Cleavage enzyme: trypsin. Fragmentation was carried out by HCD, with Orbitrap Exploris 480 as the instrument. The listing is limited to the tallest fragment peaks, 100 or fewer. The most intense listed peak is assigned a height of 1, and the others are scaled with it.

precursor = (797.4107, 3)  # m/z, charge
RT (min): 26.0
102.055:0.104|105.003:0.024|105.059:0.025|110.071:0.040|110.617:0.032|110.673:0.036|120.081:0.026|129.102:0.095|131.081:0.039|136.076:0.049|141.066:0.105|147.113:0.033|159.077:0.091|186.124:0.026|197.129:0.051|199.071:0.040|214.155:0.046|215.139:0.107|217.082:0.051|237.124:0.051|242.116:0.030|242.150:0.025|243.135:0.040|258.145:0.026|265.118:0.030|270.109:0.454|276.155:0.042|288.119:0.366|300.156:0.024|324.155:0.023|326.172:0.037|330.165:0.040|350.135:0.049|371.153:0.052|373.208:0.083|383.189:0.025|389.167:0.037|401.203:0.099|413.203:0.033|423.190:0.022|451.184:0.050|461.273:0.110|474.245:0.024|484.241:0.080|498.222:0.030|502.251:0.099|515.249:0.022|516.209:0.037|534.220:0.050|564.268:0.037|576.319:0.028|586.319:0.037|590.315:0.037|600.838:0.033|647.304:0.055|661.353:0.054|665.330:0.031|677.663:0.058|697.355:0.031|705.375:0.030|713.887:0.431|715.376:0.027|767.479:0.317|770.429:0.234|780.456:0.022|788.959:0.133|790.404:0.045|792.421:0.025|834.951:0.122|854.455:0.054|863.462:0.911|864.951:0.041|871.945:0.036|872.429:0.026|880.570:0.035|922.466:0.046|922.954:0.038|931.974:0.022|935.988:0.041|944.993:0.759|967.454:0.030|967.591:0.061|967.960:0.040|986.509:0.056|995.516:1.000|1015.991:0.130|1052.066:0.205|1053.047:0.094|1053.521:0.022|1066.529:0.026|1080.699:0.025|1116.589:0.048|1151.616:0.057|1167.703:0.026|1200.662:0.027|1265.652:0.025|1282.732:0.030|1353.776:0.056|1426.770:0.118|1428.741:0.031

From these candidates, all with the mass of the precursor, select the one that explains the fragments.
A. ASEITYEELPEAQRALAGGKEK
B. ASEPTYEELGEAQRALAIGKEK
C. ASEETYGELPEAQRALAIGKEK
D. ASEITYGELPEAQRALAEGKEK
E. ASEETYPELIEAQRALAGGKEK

Final answer: D, ASEITYGELPEAQRALAEGKEK. b and y ions matched in the spectrum: 12 for A, 7 for B, 7 for C, 20 for D and 7 for E.

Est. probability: 99%
Peak labels:
E immonium	102.06
y1-H2O	129.10
a2	131.08
Y immonium	136.08
b2-H2O	141.07
y1	147.11
b2	159.08
GK internal	186.12
IT-H2O internal	197.13
SE-H2O internal	199.07
IT internal	215.14
SE internal	217.08
TY-CO internal	237.12
EI internal	243.14
y2-H2O	258.15
TY internal	265.12
b3-H2O	270.11
y2	276.16
b3	288.12
GEL internal	300.16
SEI internal	330.17
YGE internal	350.14
a4	373.21
b4-H2O	383.19
b4	401.20
TYGE internal	451.18
y4	461.27
b5-H2O	484.24
b5	502.25
y5	590.32
y11²⁺	600.84
b6-H2O	647.30
y6	661.35
y13-NH3²⁺	705.38
y13²⁺	713.89
y14²⁺	770.43
y15²⁺	834.95
y16-H2O²⁺	854.46
y16²⁺	863.46
y17-H2O²⁺	935.99
y17²⁺	944.99
y18-H2O²⁺	986.51
y18²⁺	995.52
y19²⁺	1052.07
y20²⁺	1116.59
y11	1200.66
y13	1426.77